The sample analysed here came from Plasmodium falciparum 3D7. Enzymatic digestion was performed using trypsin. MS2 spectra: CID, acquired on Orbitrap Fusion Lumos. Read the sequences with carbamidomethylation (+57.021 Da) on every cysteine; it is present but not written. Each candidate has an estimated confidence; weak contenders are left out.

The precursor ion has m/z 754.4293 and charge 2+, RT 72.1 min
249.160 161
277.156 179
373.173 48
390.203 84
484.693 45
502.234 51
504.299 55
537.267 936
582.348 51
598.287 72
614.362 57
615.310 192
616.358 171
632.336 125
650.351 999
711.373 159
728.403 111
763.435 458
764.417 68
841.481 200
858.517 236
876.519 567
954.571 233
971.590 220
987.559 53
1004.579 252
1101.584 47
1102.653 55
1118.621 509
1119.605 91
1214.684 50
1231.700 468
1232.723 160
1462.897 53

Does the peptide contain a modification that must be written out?
No, none to report.

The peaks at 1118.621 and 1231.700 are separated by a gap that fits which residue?
The distance between the peaks is 113.079, which fits the residue mass of leucine or isoleucine (L/I), 113.084.

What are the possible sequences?
YLLNQLIIFQDK
Probability correct: 99%
Could also be: none in contention

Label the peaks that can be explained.
a2 = 249.160, b2 = 277.156, y3-NH3 = 373.173, y3 = 390.203, y4 = 537.267, b5-NH3 = 615.310, y10++ = 616.358, b5 = 632.336, y5 = 650.351, b6-NH3 = 728.403, y6 = 763.435, b7-NH3 = 841.481, b7 = 858.517, y7 = 876.519, b8-NH3 = 954.571, b8 = 971.590, y8-NH3 = 987.559, y8 = 1004.579, y9-NH3 = 1101.584, y9 = 1118.621, y10-NH3 = 1214.684, y10 = 1231.700